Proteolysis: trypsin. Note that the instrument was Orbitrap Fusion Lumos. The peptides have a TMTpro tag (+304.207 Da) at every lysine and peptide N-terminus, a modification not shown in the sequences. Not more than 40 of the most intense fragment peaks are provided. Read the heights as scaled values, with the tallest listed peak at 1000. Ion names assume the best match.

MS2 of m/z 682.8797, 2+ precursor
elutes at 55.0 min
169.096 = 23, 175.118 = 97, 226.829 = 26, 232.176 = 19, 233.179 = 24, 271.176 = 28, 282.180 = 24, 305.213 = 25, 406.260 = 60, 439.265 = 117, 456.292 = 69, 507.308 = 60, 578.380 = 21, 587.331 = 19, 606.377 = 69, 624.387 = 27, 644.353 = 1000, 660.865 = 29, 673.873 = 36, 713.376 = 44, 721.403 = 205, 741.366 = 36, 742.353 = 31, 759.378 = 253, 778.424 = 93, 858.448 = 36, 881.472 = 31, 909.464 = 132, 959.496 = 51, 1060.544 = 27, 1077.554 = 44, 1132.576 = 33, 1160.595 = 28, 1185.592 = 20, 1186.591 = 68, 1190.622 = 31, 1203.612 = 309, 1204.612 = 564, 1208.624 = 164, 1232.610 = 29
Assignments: 169.096 [int. PA] | 175.118 [y1] | 271.176 [y2-NH3] | 282.180 [int. PAL] | 305.213 [intact tag] | 406.260 [b1] | 439.265 [y4-NH3] | 456.292 [y4] | 507.308 [b2] | 578.380 [a3] | 587.331 [y5] | 606.377 [b3] | 644.353 [y6] | 673.873 [prec-H2O^2] | 721.403 [b4] | 742.353 [y7-NH3] | 759.378 [y7] | 778.424 [b5] | 858.448 [y8] | 881.472 [a6] | 909.464 [b6] | 959.496 [y9] | 1077.554 [b8]
First choice: TTVN[Deamidated]GMPALR
Estimated probability: 99%
Modified residues: deamidation on N4
Error: -0.4 ppm
Intensity explained: 63%